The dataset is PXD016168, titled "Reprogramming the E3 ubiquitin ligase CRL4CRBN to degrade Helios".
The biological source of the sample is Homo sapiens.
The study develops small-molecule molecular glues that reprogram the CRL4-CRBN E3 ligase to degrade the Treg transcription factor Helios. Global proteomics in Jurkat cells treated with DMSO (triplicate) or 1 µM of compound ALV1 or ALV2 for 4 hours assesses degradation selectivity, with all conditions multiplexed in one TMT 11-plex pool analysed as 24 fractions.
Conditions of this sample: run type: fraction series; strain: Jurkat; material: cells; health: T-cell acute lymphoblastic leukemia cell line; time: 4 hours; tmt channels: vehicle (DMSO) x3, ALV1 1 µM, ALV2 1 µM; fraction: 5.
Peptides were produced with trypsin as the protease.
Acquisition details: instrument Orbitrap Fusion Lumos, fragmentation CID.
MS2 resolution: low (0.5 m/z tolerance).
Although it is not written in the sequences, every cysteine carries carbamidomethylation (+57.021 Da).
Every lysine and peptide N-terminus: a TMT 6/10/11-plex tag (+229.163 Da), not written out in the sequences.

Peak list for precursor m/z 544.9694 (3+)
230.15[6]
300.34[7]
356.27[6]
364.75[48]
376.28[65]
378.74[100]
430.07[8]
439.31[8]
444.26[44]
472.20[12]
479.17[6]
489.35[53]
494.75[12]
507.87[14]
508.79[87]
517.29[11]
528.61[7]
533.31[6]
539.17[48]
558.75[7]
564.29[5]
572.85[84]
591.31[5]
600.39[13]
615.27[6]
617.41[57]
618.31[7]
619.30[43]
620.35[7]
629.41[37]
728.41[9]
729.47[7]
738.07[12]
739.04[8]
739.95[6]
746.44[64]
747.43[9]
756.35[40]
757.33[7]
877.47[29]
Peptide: QNFHMEQLK, probability 0.99
Mods: only the fixed ones
Elemental formula: C67[13C]8H119N17[15N]2O19S
Calculated mass: 1631.8859 Da
Error: +0.3 ppm
Species: Homo sapiens
Measured neutral mass: 1631.886 Da
Fragment matches: 376.28 = y_1; 378.74 = b_4++; 439.31 = y_5++; 444.26 = a_2 or b_5++; 472.20 = b_2; 489.35 = y_2; 507.87 = y_6++; 508.79 = b_6++; 539.17 = precursor-H2O+++; 572.85 = b_7++; 591.31 = a_3; 600.39 = y_3-NH3; 617.41 = y_3; 618.31 = y_3 iso1; 619.30 = b_3; 629.41 = b_8++; 728.41 = y_4-H2O or a_4; 746.44 = y_4; 747.43 = y_4 iso1; 756.35 = b_4; 757.33 = b_4 iso1; 877.47 = y_5